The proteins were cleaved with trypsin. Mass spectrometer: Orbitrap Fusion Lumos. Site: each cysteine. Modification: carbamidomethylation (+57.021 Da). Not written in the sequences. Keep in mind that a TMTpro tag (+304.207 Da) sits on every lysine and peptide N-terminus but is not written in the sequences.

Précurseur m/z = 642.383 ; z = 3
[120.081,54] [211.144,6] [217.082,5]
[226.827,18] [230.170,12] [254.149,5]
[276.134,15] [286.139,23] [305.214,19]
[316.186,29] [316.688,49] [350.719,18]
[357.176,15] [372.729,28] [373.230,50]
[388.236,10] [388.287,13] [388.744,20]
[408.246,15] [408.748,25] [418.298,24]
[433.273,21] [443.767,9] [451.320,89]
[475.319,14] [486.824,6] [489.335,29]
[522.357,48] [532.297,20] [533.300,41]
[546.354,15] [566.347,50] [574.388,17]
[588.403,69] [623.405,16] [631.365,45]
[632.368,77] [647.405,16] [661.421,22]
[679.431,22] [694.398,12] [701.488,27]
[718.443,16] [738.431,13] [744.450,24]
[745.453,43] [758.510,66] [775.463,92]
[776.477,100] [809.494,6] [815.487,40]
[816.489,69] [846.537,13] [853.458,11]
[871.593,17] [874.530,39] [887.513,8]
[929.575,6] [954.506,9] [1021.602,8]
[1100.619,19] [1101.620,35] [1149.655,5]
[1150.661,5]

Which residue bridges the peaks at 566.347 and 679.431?
A residue mass of 113.084, that of leucine or isoleucine (L/I), matches the observed gap of 113.084.

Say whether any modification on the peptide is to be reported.
No, nothing to report.

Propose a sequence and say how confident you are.
QLTAGVFQPLDK
Estimated probability: 99%
Runners-up: -

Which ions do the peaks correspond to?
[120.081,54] [F immonium] [211.144,6] [?] [217.082,5] [?]
[226.827,18] [?] [230.170,12] [?] [254.149,5] [?]
[276.134,15] [?] [286.139,23] [?] [305.214,19] [intact tag]
[316.186,29] [?] [316.688,49] [?] [350.719,18] [?]
[357.176,15] [?] [372.729,28] [?] [373.230,50] [?]
[388.236,10] [?] [388.287,13] [?] [388.744,20] [y4^2]
[408.246,15] [?] [408.748,25] [?] [418.298,24] [?]
[433.273,21] [b1] [443.767,9] [y5-H2O^2] [451.320,89] [y1]
[475.319,14] [?] [486.824,6] [?] [489.335,29] [?]
[522.357,48] [?] [532.297,20] [?] [533.300,41] [?]
[546.354,15] [b2] [566.347,50] [y2] [574.388,17] [?]
[588.403,69] [?] [623.405,16] [?] [631.365,45] [y9-NH3^2]
[632.368,77] [?] [647.405,16] [b3] [661.421,22] [y3-H2O]
[679.431,22] [y3] [694.398,12] [?] [701.488,27] [?]
[718.443,16] [b4] [738.431,13] [y11-NH3^2] [744.450,24] [?]
[745.453,43] [?] [758.510,66] [?] [775.463,92] [b5]
[776.477,100] [y4] [809.494,6] [?] [815.487,40] [?]
[816.489,69] [?] [846.537,13] [a6] [853.458,11] [?]
[871.593,17] [?] [874.530,39] [b6] [887.513,8] [y5-NH3]
[929.575,6] [?] [954.506,9] [?] [1021.602,8] [b7]
[1100.619,19] [?] [1101.620,35] [?] [1149.655,5] [b8]
[1150.661,5] [b8 iso1]

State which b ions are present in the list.
b1, b2, b3, b4, b5, b6, b7 and b8.

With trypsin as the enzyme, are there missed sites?
No.